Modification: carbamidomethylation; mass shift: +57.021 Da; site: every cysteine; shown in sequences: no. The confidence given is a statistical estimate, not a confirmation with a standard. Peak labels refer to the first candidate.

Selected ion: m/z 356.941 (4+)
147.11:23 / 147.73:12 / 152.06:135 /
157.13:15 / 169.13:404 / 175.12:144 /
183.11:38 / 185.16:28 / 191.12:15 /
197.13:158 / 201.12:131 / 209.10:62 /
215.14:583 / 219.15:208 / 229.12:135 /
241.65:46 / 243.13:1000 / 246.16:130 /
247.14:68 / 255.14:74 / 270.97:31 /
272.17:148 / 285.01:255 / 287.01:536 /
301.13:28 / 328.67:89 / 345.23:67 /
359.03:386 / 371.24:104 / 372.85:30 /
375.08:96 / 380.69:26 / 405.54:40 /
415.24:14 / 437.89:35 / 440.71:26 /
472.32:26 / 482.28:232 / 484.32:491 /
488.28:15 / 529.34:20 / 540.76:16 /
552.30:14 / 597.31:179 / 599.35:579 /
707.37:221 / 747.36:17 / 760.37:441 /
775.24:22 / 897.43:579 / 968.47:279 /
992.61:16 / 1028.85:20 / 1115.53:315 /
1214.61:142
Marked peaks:
175.12	y1+ +R
246.16	y2+ +A
345.23	y3+ +V
482.28	y4+ +H
241.65	y4++
597.31	y5+ +D
760.37	y6+ +Y
380.69	y6++
897.43	y7+ +H
968.47	y8+ +A
1115.53	y9+ +F
1214.61	y10+ +V
405.54	y10+++
437.89	y11+++ +P
328.67	y11++++
Shortlist:
* LPVFAHYDHVAR, probability 0.99
Calculated mass: 1423.7361 Da; Order not shown by the fragments: none

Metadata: Material from Caenorhabditis elegans was analysed. Conditions of this sample: material: whole worm lysate, RNA bait pulldown; time: gravid adult; medium: NGM plates with E. coli HB101. Protein cleavage by trypsin. The instrument in this experiment was Q Exactive. Peaks come from MaxQuant's processed lists, in which most multiply charged fragments are given as 1+.